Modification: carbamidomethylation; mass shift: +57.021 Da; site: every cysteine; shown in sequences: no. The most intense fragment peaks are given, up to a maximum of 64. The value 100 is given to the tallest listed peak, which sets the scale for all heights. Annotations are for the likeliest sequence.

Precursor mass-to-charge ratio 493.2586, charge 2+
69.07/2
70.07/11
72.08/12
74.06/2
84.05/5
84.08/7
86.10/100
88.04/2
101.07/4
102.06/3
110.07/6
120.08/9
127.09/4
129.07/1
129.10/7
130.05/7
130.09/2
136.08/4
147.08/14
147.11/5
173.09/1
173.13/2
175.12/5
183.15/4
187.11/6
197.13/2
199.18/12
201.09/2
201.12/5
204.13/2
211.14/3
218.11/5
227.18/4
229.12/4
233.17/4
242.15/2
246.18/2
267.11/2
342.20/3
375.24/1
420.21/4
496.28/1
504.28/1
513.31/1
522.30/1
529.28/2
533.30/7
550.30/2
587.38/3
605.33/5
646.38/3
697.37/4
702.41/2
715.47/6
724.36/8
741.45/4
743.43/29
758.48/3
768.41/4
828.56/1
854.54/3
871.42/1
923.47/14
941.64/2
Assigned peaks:
- y1, 147.08
- y2, 218.11
- b2, 267.11
- b5, 550.30
- b6, 697.37
- b7, 768.41
- y1-18, 129.07
- y1-17, 130.05
- y2-17, 201.09
- a1, 102.06
- immonium E-18, 84.05
- immonium L/I, 86.10
- immonium Q, 101.07
- immonium H, 110.07
- immonium F, 120.08
Proposed sequence: EHLGLFAAQ
Assignment confidence: good, 90%
Also possible: HELGLFAAQ - speculative, 10%
Two adjacent residues could be the other way round.
PTMs: none
Formula: C45H68N12O13
Calculated mass: 984.5029 Da
Precursor error: -0.2 ppm
Explained intensity: 43%

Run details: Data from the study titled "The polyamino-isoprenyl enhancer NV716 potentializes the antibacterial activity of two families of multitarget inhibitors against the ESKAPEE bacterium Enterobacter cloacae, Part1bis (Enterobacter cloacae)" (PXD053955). Derived from Enterobacter cloacae. Experimental condition: strain: ATCC 23355; material: cell lysate; extract: streptavidin enrichment of click-labelled proteins. The peptides result from digestion with trypsin. Measured on Q Exactive Plus. Multiply charged fragments may be listed at their singly charged m/z, since the data were charge-deconvoluted.